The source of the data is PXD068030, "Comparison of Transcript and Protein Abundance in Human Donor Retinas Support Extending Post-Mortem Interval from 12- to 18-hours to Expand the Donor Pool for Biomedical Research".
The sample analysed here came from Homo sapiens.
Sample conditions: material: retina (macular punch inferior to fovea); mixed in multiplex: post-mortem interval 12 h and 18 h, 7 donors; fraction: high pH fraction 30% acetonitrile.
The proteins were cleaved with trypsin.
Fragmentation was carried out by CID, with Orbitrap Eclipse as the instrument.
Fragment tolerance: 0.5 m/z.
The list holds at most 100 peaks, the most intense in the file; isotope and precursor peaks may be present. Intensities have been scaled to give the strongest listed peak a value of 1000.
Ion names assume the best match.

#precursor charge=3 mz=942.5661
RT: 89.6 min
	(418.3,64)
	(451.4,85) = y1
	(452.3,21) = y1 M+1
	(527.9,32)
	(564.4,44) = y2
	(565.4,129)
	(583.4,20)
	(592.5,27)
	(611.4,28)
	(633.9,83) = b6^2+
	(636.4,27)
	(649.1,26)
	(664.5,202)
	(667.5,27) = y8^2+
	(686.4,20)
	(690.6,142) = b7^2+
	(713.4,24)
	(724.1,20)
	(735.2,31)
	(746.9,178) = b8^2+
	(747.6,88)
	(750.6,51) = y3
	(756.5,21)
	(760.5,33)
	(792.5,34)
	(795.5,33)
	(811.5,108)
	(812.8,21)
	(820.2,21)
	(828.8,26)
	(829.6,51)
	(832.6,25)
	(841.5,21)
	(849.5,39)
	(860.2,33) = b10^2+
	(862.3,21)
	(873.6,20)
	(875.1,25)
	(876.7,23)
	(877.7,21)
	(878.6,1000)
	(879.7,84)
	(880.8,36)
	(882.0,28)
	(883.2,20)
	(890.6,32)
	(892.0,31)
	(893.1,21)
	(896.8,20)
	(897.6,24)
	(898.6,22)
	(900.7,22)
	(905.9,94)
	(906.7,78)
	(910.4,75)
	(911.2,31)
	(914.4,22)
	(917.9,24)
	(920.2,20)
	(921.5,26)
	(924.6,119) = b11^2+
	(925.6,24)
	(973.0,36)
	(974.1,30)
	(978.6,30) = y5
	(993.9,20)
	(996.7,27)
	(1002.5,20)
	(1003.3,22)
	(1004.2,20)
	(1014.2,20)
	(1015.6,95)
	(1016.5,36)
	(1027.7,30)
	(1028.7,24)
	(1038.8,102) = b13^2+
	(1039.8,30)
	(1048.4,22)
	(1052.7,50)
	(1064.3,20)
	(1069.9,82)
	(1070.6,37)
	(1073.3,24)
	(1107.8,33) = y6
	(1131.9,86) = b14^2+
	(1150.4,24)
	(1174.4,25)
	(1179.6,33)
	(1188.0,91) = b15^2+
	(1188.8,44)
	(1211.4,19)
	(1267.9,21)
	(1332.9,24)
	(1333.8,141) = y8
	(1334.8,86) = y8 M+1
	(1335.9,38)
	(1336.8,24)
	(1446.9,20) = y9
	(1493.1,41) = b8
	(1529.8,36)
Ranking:
1. (+304.21)-TK(+304.21)TDVLILPEEVEWIK(+304.21) (firm)
Modified residues: a TMTpro tag on the N-terminus, a TMTpro tag on K2 and a TMTpro tag on K16
Calculated monoisotopic mass: 2824.6772 Da
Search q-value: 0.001
Protein: Endoplasmic reticulum aminopeptidase 1 (ERAP1, Q9NZ08)
Location: 584-599
Residues whose order the peaks leave open: T1-L6, P9-E10, V12-E13